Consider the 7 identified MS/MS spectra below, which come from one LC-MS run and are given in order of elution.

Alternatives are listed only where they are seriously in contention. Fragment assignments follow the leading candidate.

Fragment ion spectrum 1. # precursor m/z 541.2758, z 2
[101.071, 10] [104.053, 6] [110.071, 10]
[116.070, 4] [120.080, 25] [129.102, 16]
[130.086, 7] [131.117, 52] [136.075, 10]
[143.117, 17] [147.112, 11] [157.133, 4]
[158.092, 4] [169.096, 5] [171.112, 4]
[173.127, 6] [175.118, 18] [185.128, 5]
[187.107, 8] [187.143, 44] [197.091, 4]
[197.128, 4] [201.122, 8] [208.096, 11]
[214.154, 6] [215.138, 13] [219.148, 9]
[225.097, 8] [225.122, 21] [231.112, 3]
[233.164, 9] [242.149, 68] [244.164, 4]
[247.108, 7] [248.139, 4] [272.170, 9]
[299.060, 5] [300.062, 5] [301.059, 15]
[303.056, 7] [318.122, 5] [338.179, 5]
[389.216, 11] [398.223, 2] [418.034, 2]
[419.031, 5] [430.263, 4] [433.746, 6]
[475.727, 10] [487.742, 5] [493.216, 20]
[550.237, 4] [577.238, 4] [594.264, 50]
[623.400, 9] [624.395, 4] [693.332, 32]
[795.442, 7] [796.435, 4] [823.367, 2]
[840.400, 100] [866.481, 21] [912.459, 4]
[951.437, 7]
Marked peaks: 175.118 [y1 +R]; 493.216 [y4 +GTC[Carbamidomethyl]]; 594.264 [y5 +T]; 693.332 [y6 +V]; 840.400 [y7 +F]; 242.149 [b2 +LQ]; 389.216 [b3 +F]; 158.092 [y1-NH3]; 318.122 [y2-NH3]; 577.238 [y5-NH3]; 823.367 [y7-NH3]; 951.437 [y8-NH3]; 475.727 [y8-H2O++]; 225.122 [b2-NH3]; 214.154 [a2]; 173.127 [internal VT-CO]; 201.122 [internal VT]; 101.071 [imm. Q]; 120.080 [imm. F]
Interpretation: LQFVTGTC[Carbamidomethyl]R
Confidence: confident
Theoretical neutral mass: 1080.5386 Da; Matched intensity: 50%; Cleavages seen: 5 of 8; Residues whose order the peaks leave open: L1-Q2, G6-C8

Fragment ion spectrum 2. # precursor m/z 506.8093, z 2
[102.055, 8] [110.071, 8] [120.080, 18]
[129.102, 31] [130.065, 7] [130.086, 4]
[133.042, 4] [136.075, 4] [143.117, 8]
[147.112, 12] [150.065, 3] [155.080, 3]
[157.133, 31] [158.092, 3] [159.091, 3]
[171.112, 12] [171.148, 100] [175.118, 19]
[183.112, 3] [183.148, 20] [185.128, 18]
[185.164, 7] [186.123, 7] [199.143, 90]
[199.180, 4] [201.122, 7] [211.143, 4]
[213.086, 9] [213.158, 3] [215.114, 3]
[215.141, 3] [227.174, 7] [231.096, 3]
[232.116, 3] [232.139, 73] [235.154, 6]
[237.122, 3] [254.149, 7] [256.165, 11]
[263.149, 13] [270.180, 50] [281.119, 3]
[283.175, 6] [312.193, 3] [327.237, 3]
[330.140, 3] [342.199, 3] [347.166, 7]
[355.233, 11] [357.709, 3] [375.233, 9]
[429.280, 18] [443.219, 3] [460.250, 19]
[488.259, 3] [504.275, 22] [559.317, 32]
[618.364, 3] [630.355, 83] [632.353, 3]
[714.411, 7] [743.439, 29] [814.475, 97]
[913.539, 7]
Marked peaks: 175.118 [y1 +R]; 232.139 [y2 +G]; 347.166 [y3 +D]; 460.250 [y4 +L]; 559.317 [y5 +V]; 630.355 [y6 +A]; 743.439 [y7 +I]; 814.475 [y8 +A]; 913.539 [y9 +V]; 199.143 [b2 +VV]; 270.180 [b3 +A]; 158.092 [y1-NH3]; 215.114 [y2-NH3]; 330.140 [y3-NH3]; 443.219 [y4-NH3]; 171.148 [a2]; 143.117 [internal VA-CO]; 157.133 [internal AI-CO]; 171.112 [internal VA]; 185.128 [internal AI]; 185.164 [internal VL-CO]; 213.158 [internal VL]; 256.165 [internal AIA]; 355.233 [internal VAIA]
Interpretation: VVAIAVLDGR
Confidence: confident
Theoretical neutral mass: 1011.6077 Da; Matched intensity: 71%; Cleavages seen: 9 of 9; Residues whose order the peaks leave open: none

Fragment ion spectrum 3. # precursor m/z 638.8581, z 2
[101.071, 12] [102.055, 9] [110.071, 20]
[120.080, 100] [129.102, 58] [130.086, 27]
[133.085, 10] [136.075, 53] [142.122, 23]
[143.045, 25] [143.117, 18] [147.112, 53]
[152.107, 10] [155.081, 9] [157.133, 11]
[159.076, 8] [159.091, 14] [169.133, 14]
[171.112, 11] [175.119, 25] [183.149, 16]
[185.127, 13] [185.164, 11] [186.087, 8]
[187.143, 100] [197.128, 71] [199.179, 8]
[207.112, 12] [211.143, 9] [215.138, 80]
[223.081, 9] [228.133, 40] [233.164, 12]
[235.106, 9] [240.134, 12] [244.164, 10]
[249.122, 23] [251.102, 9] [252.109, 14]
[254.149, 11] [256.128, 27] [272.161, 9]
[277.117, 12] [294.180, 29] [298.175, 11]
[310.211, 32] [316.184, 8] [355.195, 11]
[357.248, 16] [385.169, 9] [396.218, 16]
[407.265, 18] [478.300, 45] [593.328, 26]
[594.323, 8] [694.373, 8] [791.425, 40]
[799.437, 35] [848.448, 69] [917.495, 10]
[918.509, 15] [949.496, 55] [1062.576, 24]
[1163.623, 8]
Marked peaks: 147.112 [y1 +K]; 294.180 [y2 +F]; 407.265 [y3 +I]; 478.300 [y4 +A]; 593.328 [y5 +N[Deamidated]]; 694.373 [y6 +T]; 791.425 [y7 +P]; 396.218 [y7++]; 848.448 [y8 +G]; 949.496 [y9 +T]; 1062.576 [y10 +L]; 1163.623 [y11 +T]; 215.138 [b2 +IT]; 129.102 [y1-H2O]; 130.086 [y1-NH3]; 197.128 [b2-H2O]; 310.211 [b3-H2O]; 187.143 [a2]; 155.081 [internal GP]; 157.133 [internal AI-CO]; 159.076 [internal TG]; 185.127 [internal AI]; 254.149 [internal LTG-H2O]; 256.128 [internal TGP]; 272.161 [internal LTG]; 298.175 [internal TLT-H2O]; 316.184 [internal TLT]; 385.169 [internal PTN[Deamidated]A]; 120.080 [imm. F]
Interpretation: ITLTGPTN[Deamidated]AIFK
Confidence: confident
Theoretical neutral mass: 1275.7075 Da; Matched intensity: 64%; Cleavages seen: 11 of 11; Residues whose order the peaks leave open: none

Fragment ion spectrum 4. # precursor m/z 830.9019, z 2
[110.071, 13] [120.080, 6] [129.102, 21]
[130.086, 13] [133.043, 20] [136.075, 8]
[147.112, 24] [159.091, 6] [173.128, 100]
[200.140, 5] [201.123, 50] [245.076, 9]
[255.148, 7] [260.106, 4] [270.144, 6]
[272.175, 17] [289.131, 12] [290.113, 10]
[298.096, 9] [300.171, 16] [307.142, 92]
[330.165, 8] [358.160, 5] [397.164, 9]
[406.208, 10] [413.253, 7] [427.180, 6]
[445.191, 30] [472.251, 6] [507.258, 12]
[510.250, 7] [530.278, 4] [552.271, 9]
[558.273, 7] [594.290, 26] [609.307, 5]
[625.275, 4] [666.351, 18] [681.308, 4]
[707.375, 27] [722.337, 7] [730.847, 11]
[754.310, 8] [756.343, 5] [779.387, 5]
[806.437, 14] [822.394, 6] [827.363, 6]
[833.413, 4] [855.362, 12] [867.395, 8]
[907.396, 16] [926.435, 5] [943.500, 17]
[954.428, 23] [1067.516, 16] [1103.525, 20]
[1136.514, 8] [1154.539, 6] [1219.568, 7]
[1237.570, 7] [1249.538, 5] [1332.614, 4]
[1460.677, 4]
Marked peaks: 147.112 [y1 +K]; 307.142 [y2 +C[Carbamidomethyl]]; 406.208 [y3 +V]; 507.258 [y4 +T]; 594.290 [y5 +S]; 707.375 [y6 +L]; 806.437 [y7 +V]; 943.500 [y8 +H]; 472.251 [y8++]; 1103.525 [y9 +C[Carbamidomethyl]]; 552.271 [y9++]; 1460.677 [y12 +EDI]; 730.847 [y12++]; 201.123 [b2 +SI]; 330.165 [b3 +E]; 445.191 [b4 +D]; 558.273 [b5 +I]; 855.362 [b7 +C[Carbamidomethyl]H]; 954.428 [b8 +V]; 1067.516 [b9 +L]; 1154.539 [b10 +S]; 129.102 [y1-H2O]; 130.086 [y1-NH3]; 289.131 [y2-H2O]; 290.113 [y2-NH3]; 722.337 [y12-NH3++]; 427.180 [b4-H2O]; 1237.570 [b11-H2O]; 173.128 [a2]; 530.278 [a5]; 827.363 [a7]; 926.435 [a8]; 822.394 [precursor-NH3++]; 245.076 [internal ED]; 260.106 [internal VC[Carbamidomethyl]]; 298.096 [internal C[Carbamidomethyl]H]; 358.160 [internal IED]; 397.164 [internal C[Carbamidomethyl]HV]; 510.250 [internal IC[Carbamidomethyl]HV]; 110.071 [imm. H]; 133.043 [imm. C(cam)]
Interpretation: SIEDIC[Carbamidomethyl]HVLSTVC[Carbamidomethyl]K
Confidence: confident
Theoretical neutral mass: 1659.7960 Da; Matched intensity: 80%; Cleavages seen: 12 of 13; Residues whose order the peaks leave open: S1-I2

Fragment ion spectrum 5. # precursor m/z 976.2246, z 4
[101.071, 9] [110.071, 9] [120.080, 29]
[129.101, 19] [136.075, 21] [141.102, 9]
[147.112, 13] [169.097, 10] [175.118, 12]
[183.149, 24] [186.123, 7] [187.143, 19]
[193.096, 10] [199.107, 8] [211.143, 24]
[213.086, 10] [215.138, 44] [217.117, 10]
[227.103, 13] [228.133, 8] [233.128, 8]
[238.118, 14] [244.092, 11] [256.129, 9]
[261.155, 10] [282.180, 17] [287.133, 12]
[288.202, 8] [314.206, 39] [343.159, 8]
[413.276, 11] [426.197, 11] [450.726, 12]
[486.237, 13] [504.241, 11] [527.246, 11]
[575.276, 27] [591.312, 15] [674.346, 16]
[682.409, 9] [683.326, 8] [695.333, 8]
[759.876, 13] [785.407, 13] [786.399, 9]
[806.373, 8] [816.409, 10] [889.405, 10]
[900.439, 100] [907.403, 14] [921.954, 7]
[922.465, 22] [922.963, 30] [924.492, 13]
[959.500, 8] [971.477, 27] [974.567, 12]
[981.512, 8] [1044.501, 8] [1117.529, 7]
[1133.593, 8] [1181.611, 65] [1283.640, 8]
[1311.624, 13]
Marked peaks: 147.112 [y1 +K]; 261.155 [y2 +N]; 575.276 [y6]; 674.346 [y7 +V]; 900.439 [y9 +PE]; 450.726 [y9++]; 971.477 [y10 +A]; 486.237 [y10++]; 1181.611 [y12 +PL]; 591.312 [y12++]; 1044.501 [y21++]; 215.138 [b2 +TL]; 314.206 [b3 +V]; 413.276 [b4 +V]; 785.407 [b7 +QDE]; 981.512 [b9 +PV]; 1311.624 [b13]; 129.101 [y1-H2O]; 187.143 [a2]; 1283.640 [a13]; 141.102 [internal PA-CO]; 169.097 [internal PA]; 183.149 [internal PL-CO]; 199.107 [internal TP]; 211.143 [internal PL]; 227.103 [internal EP]; 228.133 [internal VQ]; 238.118 [internal PAS-H2O]; 244.092 [internal QD]; 256.129 [internal PAS]; 282.180 [internal PLA]; 287.133 [internal TGQ]; 343.159 [internal VQD]; 426.197 [internal PVGGD]; 504.241 [internal PASFT]; 527.246 [internal PVGGDT]; 101.071 [imm. Q]; 120.080 [imm. F]; 136.075 [imm. Y]
Interpretation: TLVVQDEPVGGDTPASFTPYSTATGQTPLAPEVGGAENK
Confidence: probable
Theoretical neutral mass: 3900.8905 Da; Matched intensity: 73%; Cleavages seen: 14 of 38; Residues whose order the peaks leave open: T1-L2, Q5-E7, P8-V9, G10-T13, P14-T18, P19-T27, P28-L29, P31-E32, G34-E37

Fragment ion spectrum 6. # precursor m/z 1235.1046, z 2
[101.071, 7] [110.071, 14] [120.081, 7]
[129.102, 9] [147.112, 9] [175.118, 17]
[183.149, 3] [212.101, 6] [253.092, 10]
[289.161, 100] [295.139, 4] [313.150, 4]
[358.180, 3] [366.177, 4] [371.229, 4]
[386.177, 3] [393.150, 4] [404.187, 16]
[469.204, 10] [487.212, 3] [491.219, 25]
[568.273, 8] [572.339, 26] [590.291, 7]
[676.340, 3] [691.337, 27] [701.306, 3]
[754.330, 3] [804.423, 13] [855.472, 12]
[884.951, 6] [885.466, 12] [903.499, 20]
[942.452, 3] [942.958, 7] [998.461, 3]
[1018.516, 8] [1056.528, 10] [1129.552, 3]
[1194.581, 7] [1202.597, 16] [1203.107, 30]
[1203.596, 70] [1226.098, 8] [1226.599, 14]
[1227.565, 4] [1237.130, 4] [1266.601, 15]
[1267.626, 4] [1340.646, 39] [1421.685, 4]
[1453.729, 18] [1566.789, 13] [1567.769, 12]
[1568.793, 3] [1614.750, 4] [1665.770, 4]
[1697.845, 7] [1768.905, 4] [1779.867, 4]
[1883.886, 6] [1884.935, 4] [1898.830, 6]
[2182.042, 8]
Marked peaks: 175.118 [y1 +R]; 289.161 [y3 +GG]; 404.187 [y4 +N[Deamidated]]; 491.219 [y5 +S]; 590.291 [y6 +V]; 691.337 [y7 +T]; 804.423 [y8 +I]; 903.499 [y9 +V]; 1018.516 [y10 +D]; 1203.596 [y12 +GQ]; 1340.646 [y13 +H]; 1453.729 [y14 +L]; 1697.845 [y16 +ML]; 1768.905 [y17 +A]; 884.951 [y17++]; 942.452 [y18++ +D]; 487.212 [b6]; 701.306 [b8 +VD]; 1129.552 [b12]; 1266.601 [b13 +H]; 1665.770 [b17]; 386.177 [y4-H2O]; 885.466 [y9-H2O]; 212.101 [b3-H2O]; 469.204 [b6-H2O]; 568.273 [b7-H2O]; 754.330 [b9-H2O]; 998.461 [b11-H2O]; 1226.098 [precursor-H2O++]; 1226.599 [precursor-NH3++]; 101.071 [imm. Q]; 110.071 [imm. H]; 942.958 [y18++ 13C]
Interpretation: GTAEGAVDAMLLHGQDVITVSN[Deamidated]GGR
Confidence: confident
Theoretical neutral mass: 2468.1966 Da; Matched intensity: 68%; Cleavages seen: 16 of 24; Residues whose order the peaks leave open: G1-A6, M10-L11, G14-Q15

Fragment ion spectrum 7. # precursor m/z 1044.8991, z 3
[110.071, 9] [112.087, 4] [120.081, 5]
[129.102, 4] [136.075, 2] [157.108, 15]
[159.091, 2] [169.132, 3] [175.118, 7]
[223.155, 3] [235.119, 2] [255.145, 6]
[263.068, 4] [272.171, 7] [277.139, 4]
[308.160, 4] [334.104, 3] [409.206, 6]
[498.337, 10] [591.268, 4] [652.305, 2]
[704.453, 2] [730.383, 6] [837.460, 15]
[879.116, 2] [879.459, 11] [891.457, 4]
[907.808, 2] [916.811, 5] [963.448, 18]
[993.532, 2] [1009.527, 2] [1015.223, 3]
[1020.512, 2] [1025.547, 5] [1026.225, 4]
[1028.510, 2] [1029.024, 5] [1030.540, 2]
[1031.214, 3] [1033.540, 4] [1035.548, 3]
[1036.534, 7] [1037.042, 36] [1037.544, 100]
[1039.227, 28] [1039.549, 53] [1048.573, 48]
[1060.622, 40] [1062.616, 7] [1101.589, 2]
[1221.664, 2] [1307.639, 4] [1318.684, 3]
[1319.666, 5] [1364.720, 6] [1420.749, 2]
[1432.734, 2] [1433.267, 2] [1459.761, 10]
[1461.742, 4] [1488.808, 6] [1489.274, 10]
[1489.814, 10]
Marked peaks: 175.118 [y1 +R]; 272.171 [y2 +P]; 498.337 [y4 +LL]; 1037.544 [y8]; 1459.761 [y12]; 730.383 [y12++]; 1037.042 [y17++]; 1488.808 [y25++]; 704.453 [b6]; 1060.622 [b9 +LQD]; 837.460 [b14++]; 1048.573 [b18++]; 157.108 [y1-H2O]; 255.145 [y2-NH3]; 1020.512 [y8-NH3]; 1028.510 [y17-NH3++]; 277.139 [b2-NH3]; 1039.227 [precursor-NH3+++]; 110.071 [imm. H]; 112.087 [imm. R-NH3]
Interpretation: RHILAILQDC[Carbamidomethyl]PSLRPPIDHLC[Carbamidomethyl]ELLPR
Confidence: probable
Theoretical neutral mass: 3131.6848 Da; Matched intensity: 60%; Cleavages seen: 8 of 25; Residues whose order the peaks leave open: H2-I6, L7-D9, C10-R14, P15-D18, H19-E22

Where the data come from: Species of origin: Homo sapiens. Chromosome-centric human proteome profiling (chromosomes 1, 8 and 20) of two hepatocellular carcinoma cell lines, MHCC97H and HCCLM3. Each cell line lysate was digested, fractionated into 24 reversed-phase fractions and analysed in two technical replicates. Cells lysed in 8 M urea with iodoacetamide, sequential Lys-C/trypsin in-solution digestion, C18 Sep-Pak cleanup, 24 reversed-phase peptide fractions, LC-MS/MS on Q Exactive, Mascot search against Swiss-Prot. Dissociation method: HCD.